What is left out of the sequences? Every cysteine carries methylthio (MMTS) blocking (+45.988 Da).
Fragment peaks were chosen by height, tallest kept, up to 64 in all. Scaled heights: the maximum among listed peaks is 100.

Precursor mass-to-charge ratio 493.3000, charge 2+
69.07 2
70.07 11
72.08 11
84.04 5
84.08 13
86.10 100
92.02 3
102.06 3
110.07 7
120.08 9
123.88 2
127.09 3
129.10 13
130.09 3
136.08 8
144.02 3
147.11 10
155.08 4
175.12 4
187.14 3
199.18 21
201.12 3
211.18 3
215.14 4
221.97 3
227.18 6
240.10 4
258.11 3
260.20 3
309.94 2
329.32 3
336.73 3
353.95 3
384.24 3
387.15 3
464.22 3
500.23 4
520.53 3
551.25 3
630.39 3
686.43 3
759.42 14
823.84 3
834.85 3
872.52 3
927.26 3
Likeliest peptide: ILEQEILK - 98%
Modifications: none
Calculated mass: 984.5855 Da
Error: -0.1 ppm
Matched intensity: 64%
Bonds covered: 5 of 7
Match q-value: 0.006
From protein: Uncharacterized protein PFB0145c-like (LOC103511844, A0A3Q0J3L7)
Order not fixed by the main ion series: Q4-I6
Fragment assignments: 86.10 immonium L/I | 199.18 a2 | 759.42 y6 | 129.10 y1-H2O | 84.08 immonium K-NH3 | 147.11 y1 | 227.18 b2 | 84.04 immonium E-H2O | 500.23 int. LEQE | 240.10 int. EQ-H2O | 102.06 immonium E | 260.20 y2 | 258.11 int. EQ | 630.39 y5 | 872.52 y7 | 130.09 y1-NH3 | 387.15 int. EQE

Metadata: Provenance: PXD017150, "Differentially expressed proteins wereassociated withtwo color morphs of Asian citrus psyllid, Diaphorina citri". The biological material was derived from Diaphorina citri. Digest: trypsin. Measured on Q Exactive.